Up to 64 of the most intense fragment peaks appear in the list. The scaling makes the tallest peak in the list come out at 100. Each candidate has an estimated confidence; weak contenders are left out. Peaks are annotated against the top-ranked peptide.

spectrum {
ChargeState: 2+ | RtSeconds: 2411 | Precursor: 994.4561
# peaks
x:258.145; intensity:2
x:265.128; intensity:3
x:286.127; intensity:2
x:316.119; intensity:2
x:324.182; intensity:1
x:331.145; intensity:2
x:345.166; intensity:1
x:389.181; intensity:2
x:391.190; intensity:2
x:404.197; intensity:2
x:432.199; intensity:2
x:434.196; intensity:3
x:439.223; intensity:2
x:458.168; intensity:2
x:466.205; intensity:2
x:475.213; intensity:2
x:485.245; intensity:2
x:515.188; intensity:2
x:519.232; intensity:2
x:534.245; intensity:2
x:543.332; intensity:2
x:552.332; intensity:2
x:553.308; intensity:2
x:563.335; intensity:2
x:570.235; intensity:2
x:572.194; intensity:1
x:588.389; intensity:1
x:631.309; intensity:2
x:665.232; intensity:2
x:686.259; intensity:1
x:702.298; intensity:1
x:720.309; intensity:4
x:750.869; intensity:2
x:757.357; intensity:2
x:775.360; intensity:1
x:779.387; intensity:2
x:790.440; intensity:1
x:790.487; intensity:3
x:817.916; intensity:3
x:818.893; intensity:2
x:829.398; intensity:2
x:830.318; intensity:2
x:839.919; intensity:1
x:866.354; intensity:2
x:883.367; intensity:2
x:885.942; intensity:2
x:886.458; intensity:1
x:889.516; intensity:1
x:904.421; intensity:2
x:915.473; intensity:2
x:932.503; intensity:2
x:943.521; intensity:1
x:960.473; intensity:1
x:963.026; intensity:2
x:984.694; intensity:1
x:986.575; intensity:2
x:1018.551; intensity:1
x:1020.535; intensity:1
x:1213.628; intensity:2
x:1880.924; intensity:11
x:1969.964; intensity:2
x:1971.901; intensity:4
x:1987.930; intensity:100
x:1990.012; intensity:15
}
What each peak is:
258.145 → y2-H2O
331.145 → b3
432.199 → b4
439.223 → y3
519.232 → b5
702.298 → b7-H2O
720.309 → b7
775.360 → b14^2
829.398 → y14^2
866.354 → b8-NH3
883.367 → b8
885.942 → y15^2
1018.551 → y8
1987.930 → parent
Interpretation: C(cam)GLTSSNYSELSHLYEK (confidence 0.90)
Modifications: carbamidomethylation on C1 | Calculated monoisotopic mass: 1986.8993 Da | Mass error: -0.8 ppm | Intensity explained: 52% | Backbone bonds with an ion: 8 of 16 | Measured neutral mass: 1986.898 Da

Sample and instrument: Derived from Arabidopsis thaliana. The digesting enzyme was trypsin. Mass spectrometer: timsTOF Pro. Fragmentation method: CID.